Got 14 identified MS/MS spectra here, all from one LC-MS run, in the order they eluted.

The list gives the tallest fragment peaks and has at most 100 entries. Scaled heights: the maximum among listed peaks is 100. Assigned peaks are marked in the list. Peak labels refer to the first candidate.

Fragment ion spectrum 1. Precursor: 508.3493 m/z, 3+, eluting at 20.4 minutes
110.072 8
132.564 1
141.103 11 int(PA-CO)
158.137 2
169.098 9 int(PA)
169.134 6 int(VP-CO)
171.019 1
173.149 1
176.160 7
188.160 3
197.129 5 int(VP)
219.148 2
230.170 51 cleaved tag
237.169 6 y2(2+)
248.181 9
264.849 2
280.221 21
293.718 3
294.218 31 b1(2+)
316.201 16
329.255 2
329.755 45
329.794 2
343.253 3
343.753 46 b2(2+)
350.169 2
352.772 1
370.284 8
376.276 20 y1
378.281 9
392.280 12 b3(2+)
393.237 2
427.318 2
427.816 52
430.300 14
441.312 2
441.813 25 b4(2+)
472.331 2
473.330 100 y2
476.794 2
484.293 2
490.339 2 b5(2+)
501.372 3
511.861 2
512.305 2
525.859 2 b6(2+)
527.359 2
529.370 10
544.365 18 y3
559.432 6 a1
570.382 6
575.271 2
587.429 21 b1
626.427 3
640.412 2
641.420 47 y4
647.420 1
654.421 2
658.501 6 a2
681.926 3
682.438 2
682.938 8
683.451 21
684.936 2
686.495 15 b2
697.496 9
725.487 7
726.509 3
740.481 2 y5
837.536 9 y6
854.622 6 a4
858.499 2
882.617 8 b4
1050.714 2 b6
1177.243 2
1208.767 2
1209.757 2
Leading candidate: [TMT6plex]-K[TMT6plex]VPVPAPK[TMT6plex] (high, 99%)
Modified residues: a TMT 6/10/11-plex tag on the N-terminus, a TMT 6/10/11-plex tag on K1 and a TMT 6/10/11-plex tag on K8
Measured neutral mass: 1522.026 Da
Stretches of unproven order: none

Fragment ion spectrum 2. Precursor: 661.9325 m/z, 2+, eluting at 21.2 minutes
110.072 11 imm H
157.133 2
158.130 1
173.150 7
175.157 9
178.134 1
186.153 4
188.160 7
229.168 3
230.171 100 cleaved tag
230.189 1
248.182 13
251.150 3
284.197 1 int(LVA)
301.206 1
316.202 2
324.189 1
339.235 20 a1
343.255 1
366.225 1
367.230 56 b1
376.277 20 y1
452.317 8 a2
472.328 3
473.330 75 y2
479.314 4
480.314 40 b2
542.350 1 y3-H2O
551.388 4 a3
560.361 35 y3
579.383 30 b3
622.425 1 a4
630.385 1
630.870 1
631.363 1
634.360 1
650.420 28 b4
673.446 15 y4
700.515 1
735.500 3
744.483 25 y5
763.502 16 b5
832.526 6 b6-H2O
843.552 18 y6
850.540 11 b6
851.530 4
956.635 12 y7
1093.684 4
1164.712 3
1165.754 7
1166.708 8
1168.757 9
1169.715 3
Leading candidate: [TMT6plex]-HLVALSPK[TMT6plex] (high, 99%)
Modified residues: a TMT 6/10/11-plex tag on the N-terminus and a TMT 6/10/11-plex tag on K8
Measured neutral mass: 1321.850 Da
Stretches of unproven order: none

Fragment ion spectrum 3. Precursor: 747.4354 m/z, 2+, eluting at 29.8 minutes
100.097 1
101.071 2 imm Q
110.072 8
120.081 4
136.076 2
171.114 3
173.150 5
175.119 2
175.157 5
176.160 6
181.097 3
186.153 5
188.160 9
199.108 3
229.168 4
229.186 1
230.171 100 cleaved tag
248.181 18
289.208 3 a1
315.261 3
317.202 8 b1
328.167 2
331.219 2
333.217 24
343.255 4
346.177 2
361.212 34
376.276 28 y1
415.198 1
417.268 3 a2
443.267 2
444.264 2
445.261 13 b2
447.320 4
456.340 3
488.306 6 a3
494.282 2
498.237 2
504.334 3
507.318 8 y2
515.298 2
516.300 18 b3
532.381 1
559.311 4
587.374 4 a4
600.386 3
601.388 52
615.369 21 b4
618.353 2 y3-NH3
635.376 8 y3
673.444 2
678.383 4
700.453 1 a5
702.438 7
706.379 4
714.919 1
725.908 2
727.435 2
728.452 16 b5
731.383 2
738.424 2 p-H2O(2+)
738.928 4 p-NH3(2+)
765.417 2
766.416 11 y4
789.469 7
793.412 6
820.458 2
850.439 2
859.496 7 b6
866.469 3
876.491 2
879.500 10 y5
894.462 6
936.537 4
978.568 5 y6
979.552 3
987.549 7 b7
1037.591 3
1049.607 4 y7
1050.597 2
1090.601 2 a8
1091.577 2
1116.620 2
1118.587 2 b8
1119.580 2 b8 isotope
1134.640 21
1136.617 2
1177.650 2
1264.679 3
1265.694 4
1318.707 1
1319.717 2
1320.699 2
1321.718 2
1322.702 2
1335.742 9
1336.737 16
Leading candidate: [TMT6plex]-SQAVLMQMK[TMT6plex] (high, 99%)
Modified residues: a TMT 6/10/11-plex tag on the N-terminus and a TMT 6/10/11-plex tag on K9
Measured neutral mass: 1492.856 Da
Stretches of unproven order: none
Probably mixed in: [TMT6plex]-MPTFSTPGAK[TMT6plex], 2+, precursor 747.92. Ions: y3 504.334, b3 559.311, y4 601.388, y5 702.438, b4 706.379, y6 789.469, b5 793.412, b6 894.462, y7 936.537, y8 1037.591, y9 1134.640

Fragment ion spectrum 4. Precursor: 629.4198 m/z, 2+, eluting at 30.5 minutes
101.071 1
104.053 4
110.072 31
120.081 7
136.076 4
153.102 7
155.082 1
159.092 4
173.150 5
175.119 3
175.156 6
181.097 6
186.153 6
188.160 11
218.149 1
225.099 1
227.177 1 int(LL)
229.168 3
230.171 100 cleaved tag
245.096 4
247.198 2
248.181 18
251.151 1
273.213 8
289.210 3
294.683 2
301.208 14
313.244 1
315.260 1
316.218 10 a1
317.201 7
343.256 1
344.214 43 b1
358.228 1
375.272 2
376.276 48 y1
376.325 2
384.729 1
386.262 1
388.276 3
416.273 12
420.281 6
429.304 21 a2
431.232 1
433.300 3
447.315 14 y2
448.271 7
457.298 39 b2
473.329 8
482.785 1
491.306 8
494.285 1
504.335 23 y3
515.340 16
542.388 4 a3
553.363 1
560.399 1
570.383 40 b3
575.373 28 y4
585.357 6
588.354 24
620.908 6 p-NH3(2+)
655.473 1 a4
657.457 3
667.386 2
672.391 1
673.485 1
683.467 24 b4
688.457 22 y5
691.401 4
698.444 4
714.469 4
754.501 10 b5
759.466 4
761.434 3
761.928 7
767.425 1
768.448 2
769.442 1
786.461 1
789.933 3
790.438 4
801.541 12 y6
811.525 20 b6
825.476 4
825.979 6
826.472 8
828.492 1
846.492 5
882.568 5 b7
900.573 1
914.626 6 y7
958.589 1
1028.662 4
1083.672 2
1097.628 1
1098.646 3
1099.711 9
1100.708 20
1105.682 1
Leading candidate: [TMT6plex]-NLLLAGAK[TMT6plex] (high, 99%)
Modified residues: a TMT 6/10/11-plex tag on the N-terminus and a TMT 6/10/11-plex tag on K8
Measured neutral mass: 1256.825 Da
Stretches of unproven order: none

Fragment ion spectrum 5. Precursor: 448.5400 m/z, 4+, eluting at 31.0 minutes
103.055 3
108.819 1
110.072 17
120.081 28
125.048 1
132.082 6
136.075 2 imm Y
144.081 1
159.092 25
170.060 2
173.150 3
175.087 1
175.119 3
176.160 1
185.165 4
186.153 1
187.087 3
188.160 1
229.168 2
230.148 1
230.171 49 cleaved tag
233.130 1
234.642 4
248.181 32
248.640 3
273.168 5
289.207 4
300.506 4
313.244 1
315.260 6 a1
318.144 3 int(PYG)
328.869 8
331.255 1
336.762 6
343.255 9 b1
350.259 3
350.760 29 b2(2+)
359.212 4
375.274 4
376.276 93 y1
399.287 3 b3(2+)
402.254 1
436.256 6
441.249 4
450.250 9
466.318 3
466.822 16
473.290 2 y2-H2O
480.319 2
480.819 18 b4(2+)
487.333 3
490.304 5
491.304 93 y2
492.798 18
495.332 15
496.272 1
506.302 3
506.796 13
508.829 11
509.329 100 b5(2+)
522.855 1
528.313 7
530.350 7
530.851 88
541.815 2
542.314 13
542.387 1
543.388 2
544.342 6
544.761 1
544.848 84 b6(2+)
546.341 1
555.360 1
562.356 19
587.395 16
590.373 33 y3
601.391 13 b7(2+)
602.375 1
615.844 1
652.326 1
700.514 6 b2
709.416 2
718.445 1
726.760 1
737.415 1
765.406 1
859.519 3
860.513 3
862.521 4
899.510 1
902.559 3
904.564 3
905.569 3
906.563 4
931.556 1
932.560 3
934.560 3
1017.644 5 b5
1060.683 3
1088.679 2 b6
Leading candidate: [TMT6plex]-LK[TMT6plex]PYGALVDK[TMT6plex] (high, 99%)
Modified residues: a TMT 6/10/11-plex tag on the N-terminus, a TMT 6/10/11-plex tag on K2 and a TMT 6/10/11-plex tag on K10
Measured neutral mass: 1790.131 Da
Stretches of unproven order: none

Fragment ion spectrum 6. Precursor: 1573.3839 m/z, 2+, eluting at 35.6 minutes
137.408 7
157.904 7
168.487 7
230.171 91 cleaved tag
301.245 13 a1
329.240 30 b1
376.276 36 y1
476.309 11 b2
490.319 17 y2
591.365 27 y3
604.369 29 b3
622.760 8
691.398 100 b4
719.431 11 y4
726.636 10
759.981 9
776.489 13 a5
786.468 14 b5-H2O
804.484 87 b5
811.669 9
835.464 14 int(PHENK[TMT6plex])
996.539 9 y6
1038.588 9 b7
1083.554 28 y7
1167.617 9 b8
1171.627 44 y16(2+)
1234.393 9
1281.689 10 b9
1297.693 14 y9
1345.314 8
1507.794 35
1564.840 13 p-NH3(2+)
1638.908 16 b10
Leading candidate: [TMT6plex]-VFQSLPHENK[TMT6plex]PLTLSNYQTNK[TMT6plex] (high, 99%)
Modified residues: a TMT 6/10/11-plex tag on the N-terminus, a TMT 6/10/11-plex tag on K10 and a TMT 6/10/11-plex tag on K21
Measured neutral mass: 3144.753 Da
Stretches of unproven order: P6-H7, P11-L12, T13-L14, N16-Y17

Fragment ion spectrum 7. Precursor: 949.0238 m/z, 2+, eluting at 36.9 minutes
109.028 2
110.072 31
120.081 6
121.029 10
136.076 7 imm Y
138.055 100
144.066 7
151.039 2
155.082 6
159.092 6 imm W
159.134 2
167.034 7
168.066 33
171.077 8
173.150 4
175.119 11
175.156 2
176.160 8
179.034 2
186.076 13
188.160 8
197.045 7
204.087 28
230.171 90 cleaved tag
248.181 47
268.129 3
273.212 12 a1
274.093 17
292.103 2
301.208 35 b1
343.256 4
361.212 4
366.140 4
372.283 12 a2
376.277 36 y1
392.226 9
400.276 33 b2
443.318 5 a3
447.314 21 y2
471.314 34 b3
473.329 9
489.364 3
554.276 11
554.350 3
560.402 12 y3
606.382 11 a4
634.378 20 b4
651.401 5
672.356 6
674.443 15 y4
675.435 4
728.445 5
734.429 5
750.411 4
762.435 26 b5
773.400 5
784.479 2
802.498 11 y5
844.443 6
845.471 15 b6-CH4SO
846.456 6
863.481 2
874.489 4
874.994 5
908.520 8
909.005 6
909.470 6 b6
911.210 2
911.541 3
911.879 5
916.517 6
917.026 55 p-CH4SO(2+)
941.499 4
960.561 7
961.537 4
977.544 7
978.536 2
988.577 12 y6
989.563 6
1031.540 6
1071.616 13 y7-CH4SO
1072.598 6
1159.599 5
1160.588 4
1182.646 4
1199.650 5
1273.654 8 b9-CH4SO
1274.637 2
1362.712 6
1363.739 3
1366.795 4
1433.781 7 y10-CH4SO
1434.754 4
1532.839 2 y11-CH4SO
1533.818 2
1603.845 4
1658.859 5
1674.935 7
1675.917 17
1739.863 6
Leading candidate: [TMT6plex]-AVAYQM[Oxidation]WQNLAK[TMT6plex] (high, 99%)
Modified residues: a TMT 6/10/11-plex tag on the N-terminus, oxidation on M6 and a TMT 6/10/11-plex tag on K12
Measured neutral mass: 1896.033 Da
Stretches of unproven order: none

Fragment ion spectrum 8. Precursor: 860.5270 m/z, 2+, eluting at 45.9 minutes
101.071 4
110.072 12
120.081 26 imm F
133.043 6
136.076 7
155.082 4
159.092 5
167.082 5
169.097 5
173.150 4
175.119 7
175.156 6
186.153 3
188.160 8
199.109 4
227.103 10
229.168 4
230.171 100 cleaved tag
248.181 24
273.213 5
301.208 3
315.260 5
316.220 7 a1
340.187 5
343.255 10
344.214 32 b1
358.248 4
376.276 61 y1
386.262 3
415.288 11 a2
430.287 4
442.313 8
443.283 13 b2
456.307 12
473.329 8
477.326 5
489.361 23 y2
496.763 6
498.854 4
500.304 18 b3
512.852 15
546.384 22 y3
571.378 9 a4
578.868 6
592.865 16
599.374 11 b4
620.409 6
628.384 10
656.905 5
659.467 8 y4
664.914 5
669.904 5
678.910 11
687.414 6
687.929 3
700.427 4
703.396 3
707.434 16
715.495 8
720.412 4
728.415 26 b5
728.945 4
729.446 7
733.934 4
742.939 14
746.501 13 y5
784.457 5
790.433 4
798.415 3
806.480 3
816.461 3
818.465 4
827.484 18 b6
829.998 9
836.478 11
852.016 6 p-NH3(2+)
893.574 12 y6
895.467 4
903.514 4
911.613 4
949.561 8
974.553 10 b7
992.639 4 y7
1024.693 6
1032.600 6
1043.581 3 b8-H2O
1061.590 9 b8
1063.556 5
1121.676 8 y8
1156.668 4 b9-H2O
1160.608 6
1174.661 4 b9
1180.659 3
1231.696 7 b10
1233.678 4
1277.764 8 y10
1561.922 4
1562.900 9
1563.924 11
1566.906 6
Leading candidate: [TMT6plex]-NVGVEVFSLGIK[TMT6plex] (high, 99%)
Modified residues: a TMT 6/10/11-plex tag on the N-terminus and a TMT 6/10/11-plex tag on K12
Measured neutral mass: 1719.039 Da
Stretches of unproven order: none
Probably mixed in: [TMT6plex]-AGK[TMT6plex]PVIC[Carbamidomethyl]ATQM[Oxidation]LESMIK[TMT6plex], 3+, precursor 860.82. Ions: y4 707.434, y5 836.478, b5 911.613, y6 949.561, b6 1024.693

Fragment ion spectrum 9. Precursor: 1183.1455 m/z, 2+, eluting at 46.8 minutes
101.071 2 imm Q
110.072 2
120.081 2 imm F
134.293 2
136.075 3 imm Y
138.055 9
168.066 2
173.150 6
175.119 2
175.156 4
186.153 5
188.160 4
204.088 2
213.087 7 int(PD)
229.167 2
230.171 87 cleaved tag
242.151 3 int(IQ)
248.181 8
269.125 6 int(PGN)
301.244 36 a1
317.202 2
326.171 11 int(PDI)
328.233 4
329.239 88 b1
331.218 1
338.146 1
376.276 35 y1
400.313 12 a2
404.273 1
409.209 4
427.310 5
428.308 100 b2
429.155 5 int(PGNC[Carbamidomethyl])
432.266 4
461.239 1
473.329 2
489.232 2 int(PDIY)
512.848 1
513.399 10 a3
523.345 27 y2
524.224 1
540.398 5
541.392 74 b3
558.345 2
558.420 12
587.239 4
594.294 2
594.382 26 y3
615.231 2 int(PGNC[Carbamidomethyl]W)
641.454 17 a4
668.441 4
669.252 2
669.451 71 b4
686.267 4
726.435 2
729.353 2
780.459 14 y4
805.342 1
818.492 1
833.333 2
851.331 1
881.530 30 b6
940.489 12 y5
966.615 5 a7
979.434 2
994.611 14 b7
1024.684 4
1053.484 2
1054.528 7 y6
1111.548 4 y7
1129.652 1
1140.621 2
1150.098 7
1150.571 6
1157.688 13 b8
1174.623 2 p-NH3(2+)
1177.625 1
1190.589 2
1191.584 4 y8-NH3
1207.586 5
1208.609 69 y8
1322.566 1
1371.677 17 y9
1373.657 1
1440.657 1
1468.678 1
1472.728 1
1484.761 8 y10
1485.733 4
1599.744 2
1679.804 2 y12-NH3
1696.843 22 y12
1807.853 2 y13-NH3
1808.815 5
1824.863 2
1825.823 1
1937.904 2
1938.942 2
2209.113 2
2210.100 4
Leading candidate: [TMT6plex]-VVIQPDIYPGNC[Carbamidomethyl]WAFK[TMT6plex] (high, 99%)
Modified residues: a TMT 6/10/11-plex tag on the N-terminus, carbamidomethylation on C12 and a TMT 6/10/11-plex tag on K16
Measured neutral mass: 2364.276 Da
Stretches of unproven order: P5-D6

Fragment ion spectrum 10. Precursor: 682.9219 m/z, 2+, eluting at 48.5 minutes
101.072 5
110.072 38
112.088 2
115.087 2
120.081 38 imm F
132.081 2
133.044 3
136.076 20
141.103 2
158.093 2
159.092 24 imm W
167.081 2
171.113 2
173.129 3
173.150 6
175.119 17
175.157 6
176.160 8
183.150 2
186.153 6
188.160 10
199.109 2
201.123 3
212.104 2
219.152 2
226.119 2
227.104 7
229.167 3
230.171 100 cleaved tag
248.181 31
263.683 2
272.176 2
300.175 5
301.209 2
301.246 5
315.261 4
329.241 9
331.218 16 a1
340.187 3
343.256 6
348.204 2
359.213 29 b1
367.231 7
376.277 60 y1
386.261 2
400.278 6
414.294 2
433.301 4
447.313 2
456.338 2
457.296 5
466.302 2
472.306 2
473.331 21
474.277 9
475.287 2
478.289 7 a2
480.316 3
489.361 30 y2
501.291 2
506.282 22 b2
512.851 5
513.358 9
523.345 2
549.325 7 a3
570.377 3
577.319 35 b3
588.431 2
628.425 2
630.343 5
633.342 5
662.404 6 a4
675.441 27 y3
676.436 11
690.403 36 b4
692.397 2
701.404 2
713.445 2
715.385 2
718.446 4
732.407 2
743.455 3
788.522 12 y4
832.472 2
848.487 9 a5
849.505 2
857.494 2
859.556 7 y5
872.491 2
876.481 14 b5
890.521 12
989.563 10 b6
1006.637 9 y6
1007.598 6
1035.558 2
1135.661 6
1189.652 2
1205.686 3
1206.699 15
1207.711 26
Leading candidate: [TMT6plex]-EFALWLK[TMT6plex] (high, 99%)
Modified residues: a TMT 6/10/11-plex tag on the N-terminus and a TMT 6/10/11-plex tag on K7
Measured neutral mass: 1363.829 Da
Stretches of unproven order: none

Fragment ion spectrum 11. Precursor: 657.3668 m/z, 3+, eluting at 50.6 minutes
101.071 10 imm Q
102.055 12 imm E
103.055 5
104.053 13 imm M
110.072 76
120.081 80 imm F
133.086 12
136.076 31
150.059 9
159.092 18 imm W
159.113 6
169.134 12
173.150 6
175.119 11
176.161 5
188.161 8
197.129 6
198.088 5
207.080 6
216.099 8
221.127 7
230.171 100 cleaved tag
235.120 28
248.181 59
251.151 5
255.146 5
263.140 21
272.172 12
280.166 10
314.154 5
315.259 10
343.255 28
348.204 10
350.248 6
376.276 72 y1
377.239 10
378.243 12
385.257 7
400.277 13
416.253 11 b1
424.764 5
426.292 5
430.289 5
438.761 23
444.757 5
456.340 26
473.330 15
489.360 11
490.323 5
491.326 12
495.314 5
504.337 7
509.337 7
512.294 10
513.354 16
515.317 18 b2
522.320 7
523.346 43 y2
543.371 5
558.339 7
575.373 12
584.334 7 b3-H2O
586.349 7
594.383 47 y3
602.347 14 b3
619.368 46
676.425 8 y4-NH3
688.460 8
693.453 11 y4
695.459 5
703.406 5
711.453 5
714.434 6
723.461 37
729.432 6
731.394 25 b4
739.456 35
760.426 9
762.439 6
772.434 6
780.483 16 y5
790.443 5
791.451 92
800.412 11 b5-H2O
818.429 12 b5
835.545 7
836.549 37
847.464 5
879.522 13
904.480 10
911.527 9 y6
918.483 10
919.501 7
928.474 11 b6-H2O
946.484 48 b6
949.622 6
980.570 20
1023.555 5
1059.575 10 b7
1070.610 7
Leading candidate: [TMT6plex]-WVSESQIMSVAFK[TMT6plex] (high, 99%)
Modified residues: a TMT 6/10/11-plex tag on the N-terminus and a TMT 6/10/11-plex tag on K13
Measured neutral mass: 1969.079 Da
Stretches of unproven order: none

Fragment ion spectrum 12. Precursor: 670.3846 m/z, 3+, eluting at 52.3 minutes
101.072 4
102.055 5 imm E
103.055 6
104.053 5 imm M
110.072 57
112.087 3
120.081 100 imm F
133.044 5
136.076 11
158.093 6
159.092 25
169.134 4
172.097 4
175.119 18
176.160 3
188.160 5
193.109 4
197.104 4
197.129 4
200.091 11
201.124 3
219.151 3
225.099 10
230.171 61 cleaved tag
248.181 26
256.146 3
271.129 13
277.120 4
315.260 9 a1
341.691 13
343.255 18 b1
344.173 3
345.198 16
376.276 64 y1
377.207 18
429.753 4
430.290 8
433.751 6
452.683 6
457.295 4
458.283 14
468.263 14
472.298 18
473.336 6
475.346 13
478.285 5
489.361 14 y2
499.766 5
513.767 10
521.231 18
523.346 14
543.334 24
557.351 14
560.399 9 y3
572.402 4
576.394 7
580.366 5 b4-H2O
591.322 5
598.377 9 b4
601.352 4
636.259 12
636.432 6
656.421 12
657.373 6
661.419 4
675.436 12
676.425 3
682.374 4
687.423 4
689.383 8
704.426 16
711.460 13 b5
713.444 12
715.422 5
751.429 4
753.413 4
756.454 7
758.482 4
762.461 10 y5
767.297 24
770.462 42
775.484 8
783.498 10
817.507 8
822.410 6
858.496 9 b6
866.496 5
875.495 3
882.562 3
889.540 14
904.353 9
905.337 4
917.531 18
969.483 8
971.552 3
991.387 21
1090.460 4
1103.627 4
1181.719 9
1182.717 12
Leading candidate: [TMT6plex]-LPASLM[Oxidation]FEISDALK[TMT6plex] (high, 99%)
Modified residues: a TMT 6/10/11-plex tag on the N-terminus, oxidation on M6 and a TMT 6/10/11-plex tag on K14
Measured neutral mass: 2008.132 Da
Stretches of unproven order: P2-S4, F7-I9, S10-D11

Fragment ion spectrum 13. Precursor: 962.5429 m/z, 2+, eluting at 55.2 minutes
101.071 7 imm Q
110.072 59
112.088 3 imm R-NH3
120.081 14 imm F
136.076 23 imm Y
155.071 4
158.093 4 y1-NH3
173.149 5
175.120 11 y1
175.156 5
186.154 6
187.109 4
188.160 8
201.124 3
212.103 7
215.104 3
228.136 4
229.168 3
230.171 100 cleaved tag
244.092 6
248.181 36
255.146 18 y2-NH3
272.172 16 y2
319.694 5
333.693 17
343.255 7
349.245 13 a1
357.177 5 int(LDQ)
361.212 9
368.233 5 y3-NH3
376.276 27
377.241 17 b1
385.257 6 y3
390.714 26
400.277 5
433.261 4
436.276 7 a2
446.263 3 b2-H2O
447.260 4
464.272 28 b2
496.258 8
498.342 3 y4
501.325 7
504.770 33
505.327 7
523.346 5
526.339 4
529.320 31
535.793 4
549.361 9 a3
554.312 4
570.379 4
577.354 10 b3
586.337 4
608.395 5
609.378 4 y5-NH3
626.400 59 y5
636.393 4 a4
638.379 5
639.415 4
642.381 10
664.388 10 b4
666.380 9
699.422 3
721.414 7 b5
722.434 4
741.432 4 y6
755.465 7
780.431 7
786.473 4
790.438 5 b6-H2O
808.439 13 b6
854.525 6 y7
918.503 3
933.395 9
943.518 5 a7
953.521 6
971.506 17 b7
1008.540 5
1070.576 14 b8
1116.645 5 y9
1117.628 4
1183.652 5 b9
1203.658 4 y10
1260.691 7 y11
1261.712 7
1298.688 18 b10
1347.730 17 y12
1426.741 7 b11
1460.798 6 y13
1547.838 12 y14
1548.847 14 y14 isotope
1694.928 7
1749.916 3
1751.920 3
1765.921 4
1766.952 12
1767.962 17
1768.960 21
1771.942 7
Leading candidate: [TMT6plex]-FSISGSYVLDQILPR (high, 99%)
Modified residues: a TMT 6/10/11-plex tag on the N-terminus
Measured neutral mass: 1923.071 Da
Stretches of unproven order: none

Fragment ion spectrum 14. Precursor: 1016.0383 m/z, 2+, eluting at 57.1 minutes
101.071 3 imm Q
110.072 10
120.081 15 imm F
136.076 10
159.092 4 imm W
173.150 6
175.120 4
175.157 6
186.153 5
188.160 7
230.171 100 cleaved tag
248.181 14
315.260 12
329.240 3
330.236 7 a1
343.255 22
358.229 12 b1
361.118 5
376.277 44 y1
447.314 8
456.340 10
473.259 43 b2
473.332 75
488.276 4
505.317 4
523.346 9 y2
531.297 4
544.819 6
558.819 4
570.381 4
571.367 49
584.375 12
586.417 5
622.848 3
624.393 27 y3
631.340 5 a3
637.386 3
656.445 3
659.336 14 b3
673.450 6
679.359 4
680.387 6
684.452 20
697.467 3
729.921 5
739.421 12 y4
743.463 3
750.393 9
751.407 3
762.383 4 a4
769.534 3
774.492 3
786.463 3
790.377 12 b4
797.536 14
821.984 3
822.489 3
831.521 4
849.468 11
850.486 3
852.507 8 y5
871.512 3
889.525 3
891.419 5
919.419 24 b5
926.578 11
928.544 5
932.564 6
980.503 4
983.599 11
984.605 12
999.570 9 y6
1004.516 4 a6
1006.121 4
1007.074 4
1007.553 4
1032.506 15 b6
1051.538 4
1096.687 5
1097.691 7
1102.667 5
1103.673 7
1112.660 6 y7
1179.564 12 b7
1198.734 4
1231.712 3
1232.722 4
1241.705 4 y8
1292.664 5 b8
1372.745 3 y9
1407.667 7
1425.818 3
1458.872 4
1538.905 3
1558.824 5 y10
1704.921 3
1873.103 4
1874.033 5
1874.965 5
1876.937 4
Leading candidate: [TMT6plex]-QDWMELFIDTFK[TMT6plex] (high, 99%)
Modified residues: a TMT 6/10/11-plex tag on the N-terminus and a TMT 6/10/11-plex tag on K12
Measured neutral mass: 2030.062 Da
Stretches of unproven order: none
Probably mixed in: [TMT6plex]-LLDLLEGLTGTSLPK[TMT6plex], 2+, precursor 1014.63. Ions: b2 456.340, y2 473.332, b3 571.367, y3 586.417, y4 673.450, b4 684.452, y5 774.492, b5 797.536, y6 831.521, b6 926.578, y7 932.564, b7 983.599, b8 1096.687, y9 1102.667, y10 1231.712

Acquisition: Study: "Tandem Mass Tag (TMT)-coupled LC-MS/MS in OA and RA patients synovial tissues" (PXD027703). Sample organism: Homo sapiens. The sample: run type: fraction series; material: synovial tissue; mixed groups: rheumatoid arthritis pools and osteoarthritis pools; extract: high pH reversed-phase peptide fraction. Proteolytic enzyme: trypsin. Fragmentation was carried out by HCD, with Q Exactive as the instrument.